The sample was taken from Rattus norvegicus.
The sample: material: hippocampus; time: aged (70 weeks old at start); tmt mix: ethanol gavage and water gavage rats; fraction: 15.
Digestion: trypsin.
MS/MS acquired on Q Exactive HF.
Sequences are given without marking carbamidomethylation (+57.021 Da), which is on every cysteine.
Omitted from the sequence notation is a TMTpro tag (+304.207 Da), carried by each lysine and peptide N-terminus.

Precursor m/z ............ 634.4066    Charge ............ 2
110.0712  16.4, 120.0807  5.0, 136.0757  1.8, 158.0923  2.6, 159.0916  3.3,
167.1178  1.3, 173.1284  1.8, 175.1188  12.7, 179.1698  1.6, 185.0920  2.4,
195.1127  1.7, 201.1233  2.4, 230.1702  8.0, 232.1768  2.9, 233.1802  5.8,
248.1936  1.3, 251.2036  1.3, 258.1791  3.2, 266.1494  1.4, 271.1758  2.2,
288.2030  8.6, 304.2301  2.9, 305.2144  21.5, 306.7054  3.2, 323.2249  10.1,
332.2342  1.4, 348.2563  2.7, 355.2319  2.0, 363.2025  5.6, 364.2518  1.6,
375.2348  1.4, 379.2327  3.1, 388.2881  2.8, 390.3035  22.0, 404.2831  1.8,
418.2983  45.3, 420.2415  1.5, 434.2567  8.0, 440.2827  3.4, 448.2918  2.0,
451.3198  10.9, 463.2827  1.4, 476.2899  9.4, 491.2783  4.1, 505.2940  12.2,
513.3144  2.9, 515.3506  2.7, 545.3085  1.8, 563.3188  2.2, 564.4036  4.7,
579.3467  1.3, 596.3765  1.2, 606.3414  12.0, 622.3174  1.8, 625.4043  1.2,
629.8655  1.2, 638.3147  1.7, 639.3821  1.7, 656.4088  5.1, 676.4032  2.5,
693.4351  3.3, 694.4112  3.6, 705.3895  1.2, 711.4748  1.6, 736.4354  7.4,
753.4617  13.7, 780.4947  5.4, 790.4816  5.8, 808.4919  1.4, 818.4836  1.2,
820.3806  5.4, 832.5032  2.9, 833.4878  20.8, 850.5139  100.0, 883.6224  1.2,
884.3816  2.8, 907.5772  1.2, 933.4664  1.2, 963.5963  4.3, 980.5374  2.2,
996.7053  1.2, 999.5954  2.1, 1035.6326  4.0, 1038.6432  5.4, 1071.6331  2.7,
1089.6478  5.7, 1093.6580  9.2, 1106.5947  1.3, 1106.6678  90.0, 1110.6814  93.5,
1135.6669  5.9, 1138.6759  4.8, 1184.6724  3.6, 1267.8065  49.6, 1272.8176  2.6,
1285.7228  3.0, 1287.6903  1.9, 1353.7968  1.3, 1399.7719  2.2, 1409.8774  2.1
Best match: LPPPAISLR
Chance of being right: 99%
Formula: C53[13C]7H103N13[15N]2O14 | Precursor mass error: +0.2 ppm | Cleavages seen: 7 of 8 | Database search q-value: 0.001 | Protein: SH3 and multiple ankyrin repeat domains protein 1 (Shank1, Q9WV48) | Location: 777-785
Peak assignments: 175.1188 = y1+, 288.2030 = y2+, 375.2348 = y3+, 656.4088 = y6+, 753.4617 = y7+, 850.5139 = y8+, 418.2983 = b1+, 515.3506 = b2+, 780.4947 = b5+, 158.0923 = y1-NH3+, 271.1758 = y2-NH3+, 639.3821 = y6-NH3+, 736.4354 = y7-NH3+, 832.5032 = y8-H2O+, 833.4878 = y8-NH3+, 390.3035 = a1+, 625.4043 = prec-H2O++, 1267.8065 = prec+, 266.1494 = int. PPA, 363.2025 = int. PPPA, 379.2327 = int. PPAI, 476.2899 = int. PPPAI, 563.3188 = int. PPPAIS, 579.3467 = int. PPAISL, 305.2144 = cleaved tag